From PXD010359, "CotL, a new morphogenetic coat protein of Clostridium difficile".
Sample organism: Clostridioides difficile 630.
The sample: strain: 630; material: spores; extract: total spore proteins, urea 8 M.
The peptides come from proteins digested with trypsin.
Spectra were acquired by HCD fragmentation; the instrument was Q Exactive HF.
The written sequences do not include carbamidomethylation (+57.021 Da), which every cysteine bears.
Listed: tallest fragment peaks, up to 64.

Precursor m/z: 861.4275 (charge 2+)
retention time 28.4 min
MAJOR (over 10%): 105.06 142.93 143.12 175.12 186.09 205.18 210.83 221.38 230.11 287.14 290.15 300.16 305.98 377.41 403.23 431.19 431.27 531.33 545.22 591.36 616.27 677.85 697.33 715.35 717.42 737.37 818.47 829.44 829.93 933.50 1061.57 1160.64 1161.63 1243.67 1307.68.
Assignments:
175.12,y1
290.15,y2
403.23,y3
531.33,y4
717.42,y6
818.47,y7
933.50,y8
1061.57,y9
1160.64,y10
1307.68,y11
186.09,b2
287.14,b3
1243.67,y11-CH4SO
230.11,internal TQ
Peptide call: ANTQM(ox)VQDTSVKIDR
Reliability: almost certain
Alternative assignments: -
Chemical formula: C69H120N22O27S
Calculated monoisotopic mass: 1720.8414 Da
Mass error: -0.6 ppm
Bonds covered: 12 of 14
From protein: Oxidoreductase (CD630_16230, Q186H7)
Protein positions: 693-707
Organism: Clostridioides difficile